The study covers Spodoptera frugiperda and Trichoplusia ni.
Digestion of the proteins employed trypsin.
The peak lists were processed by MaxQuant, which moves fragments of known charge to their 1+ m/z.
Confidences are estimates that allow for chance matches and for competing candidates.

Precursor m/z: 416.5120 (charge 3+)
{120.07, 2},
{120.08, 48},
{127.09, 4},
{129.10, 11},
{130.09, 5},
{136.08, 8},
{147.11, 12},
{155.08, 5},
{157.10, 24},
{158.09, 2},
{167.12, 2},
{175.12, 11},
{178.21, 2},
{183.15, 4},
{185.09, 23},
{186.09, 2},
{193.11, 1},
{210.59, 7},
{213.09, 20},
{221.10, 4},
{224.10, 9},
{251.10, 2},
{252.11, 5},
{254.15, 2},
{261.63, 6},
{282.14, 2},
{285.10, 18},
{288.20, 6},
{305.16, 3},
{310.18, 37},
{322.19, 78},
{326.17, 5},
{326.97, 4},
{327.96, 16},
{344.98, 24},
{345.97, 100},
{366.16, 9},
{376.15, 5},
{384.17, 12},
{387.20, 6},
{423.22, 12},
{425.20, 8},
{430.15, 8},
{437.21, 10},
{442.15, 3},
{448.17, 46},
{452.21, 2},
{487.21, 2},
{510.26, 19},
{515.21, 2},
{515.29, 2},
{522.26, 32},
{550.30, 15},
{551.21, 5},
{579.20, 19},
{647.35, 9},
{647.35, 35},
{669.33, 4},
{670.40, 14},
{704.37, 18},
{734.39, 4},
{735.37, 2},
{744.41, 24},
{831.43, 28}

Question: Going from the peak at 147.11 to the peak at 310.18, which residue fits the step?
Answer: The gap is 163.07, which matches tyrosine (Y), residue mass 163.06.

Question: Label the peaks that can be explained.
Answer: {"Imm-F": 120.08, "y1-H2O": 129.10, "y1-NH3": 130.09, "Imm-Y": 136.08, "y1": 147.11, "b2-CH4SO": 221.10, "y4 2+": 261.63, "b2": 285.10, "y2": 310.18, "PDY internal": 376.15, "b3-CH4SO": 384.17, "y3": 425.20, "b3-H2O": 430.15, "b3": 448.17, "y4": 522.26, "b8 2+": 551.21, "b4": 579.20, "y5": 669.33}

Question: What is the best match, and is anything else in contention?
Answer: HM[Oxidation]YMFPDYK
Reliability: very high

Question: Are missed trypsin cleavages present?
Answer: No, none.